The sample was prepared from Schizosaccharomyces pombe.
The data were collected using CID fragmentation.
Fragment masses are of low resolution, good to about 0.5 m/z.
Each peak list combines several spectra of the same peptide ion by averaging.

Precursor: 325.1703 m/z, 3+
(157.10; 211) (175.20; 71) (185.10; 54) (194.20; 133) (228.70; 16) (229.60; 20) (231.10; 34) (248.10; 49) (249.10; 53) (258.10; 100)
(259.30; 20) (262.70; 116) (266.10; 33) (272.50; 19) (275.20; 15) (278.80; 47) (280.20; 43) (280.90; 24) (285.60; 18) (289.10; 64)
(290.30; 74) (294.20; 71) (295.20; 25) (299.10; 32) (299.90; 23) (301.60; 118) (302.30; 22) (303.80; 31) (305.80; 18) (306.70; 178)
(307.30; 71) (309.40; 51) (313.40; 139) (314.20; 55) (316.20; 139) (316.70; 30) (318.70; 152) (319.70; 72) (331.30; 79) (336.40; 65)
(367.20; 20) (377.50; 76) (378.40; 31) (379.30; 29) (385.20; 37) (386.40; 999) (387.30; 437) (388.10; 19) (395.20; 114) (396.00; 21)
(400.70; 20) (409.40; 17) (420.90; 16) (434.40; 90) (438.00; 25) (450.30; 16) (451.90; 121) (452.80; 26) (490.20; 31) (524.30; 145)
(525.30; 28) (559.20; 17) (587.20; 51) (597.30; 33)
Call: ALQHHPDR - confident
Explained intensity: 51%
Residues the ladder does not order: none
Peak labels:
386.40: y6-H2O++
387.30: y3+
524.30: y4+
313.40: b3+
194.20: y3++
451.90: y7++
301.60: y7+++
262.70: y4++
395.20: y6++
290.30: y2+
175.20: y1+
525.30: y4+ isotope
388.10: y3+ isotope
450.30: b4+